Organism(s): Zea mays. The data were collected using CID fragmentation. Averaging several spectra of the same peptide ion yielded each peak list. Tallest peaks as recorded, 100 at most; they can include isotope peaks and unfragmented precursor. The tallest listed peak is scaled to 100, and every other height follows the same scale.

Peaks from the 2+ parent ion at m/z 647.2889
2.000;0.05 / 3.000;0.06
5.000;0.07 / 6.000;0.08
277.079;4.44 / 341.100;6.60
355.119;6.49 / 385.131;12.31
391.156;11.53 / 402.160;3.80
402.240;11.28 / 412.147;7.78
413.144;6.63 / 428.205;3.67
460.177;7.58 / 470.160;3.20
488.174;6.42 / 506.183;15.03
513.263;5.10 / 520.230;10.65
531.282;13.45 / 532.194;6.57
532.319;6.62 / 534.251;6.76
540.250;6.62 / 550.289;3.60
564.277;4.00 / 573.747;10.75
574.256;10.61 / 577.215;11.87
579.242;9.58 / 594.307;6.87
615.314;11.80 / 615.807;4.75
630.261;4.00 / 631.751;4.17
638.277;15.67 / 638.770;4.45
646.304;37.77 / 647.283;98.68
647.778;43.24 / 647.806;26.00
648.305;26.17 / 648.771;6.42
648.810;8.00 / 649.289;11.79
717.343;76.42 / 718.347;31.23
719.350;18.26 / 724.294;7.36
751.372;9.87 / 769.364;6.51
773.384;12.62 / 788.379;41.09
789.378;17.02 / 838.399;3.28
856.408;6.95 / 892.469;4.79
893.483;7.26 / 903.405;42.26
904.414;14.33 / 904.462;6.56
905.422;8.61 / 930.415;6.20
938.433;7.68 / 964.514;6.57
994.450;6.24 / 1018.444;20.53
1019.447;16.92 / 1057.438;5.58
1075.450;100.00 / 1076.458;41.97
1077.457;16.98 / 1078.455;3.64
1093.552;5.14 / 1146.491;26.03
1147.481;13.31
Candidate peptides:
* FAGDDAADELNR: confident
PTMs: none; Molecular formula: C53H80N16O22; Calculated mass: 1292.5633 Da; Cleavages seen: 7 of 11
Annotated peaks:
  391.156 b4
  402.240 y3
  488.174 b5-H2O
  506.183 b5
  531.282 y4
  573.747 y11^2+
  574.256 y11^2+ iso1
  577.215 b6
  638.277 p-H2O^2+
  638.770 p-NH3^2+
  647.283 p^2+
  647.778 p^2+ iso1
  717.343 y6
  718.347 y6 iso1
  719.350 y6 iso2
  788.379 y7
  789.378 y7 iso1
  903.405 y8
  904.414 y8 iso1
  905.422 y8 iso2
  1057.438 y10-H2O
  1075.450 y10
  1076.458 y10 iso1
  1077.457 y10 iso2
  1078.455 y10 iso3
  1146.491 y11
  1147.481 y11 iso1